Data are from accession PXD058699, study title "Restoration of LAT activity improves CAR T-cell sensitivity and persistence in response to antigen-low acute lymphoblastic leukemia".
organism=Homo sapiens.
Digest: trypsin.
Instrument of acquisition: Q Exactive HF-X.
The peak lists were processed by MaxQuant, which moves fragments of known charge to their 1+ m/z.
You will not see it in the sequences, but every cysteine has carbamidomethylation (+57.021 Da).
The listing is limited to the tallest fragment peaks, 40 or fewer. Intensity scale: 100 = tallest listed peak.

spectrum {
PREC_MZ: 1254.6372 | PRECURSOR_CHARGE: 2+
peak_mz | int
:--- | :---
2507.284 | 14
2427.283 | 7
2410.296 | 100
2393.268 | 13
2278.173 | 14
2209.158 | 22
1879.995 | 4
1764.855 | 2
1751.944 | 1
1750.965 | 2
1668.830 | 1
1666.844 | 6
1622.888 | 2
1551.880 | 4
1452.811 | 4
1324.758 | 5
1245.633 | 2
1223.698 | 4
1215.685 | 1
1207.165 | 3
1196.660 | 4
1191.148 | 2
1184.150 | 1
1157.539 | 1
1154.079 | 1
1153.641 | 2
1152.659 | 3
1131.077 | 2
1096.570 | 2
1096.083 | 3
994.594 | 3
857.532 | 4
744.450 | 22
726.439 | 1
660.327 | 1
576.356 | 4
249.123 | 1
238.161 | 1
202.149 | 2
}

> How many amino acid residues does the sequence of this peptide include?
Its length is 24 residues.

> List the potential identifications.
K[Label:2H(4)]S[Phospho]PTMEQAVQTASAHLPAPAAVGR[Label:13C(6)] (confidence 0.90) or K[Label:2H(4)]SPT[Phospho]MEQAVQTASAHLPAPAAVGR[Label:13C(6)] (confidence 0.05)
Same sequence; the site is what is uncertain.

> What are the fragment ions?
m/z 238.161: y2
m/z 576.356: y6
m/z 744.450: y8
m/z 857.532: y9
m/z 994.594: y10
m/z 1152.659: y12
m/z 1223.698: y13
m/z 1324.758: y14
m/z 1452.811: y15
m/z 1551.880: y16
m/z 1622.888: y17
m/z 1750.965: y18
m/z 1879.995: y19
m/z 2209.158: y22
m/z 1764.855: b16
m/z 1096.083: y22-H2O²⁺
m/z 1096.570: y22-NH3²⁺
m/z 2278.173: y23-H3PO4
m/z 202.149: b2-H3PO4
m/z 660.327: b6-H3PO4
m/z 1666.844: b16-H3PO4
m/z 1245.633: precursor-H2O²⁺

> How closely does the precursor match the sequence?
The m/z calculates to 1254.6373, so the error is -0.1 ppm.

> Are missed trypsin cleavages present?
None were missed.

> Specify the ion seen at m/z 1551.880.
Assignment for m/z 1551.880: y16, i.e. the last 16 residues (VQTASAHLPAPAAVGR), charge 1+.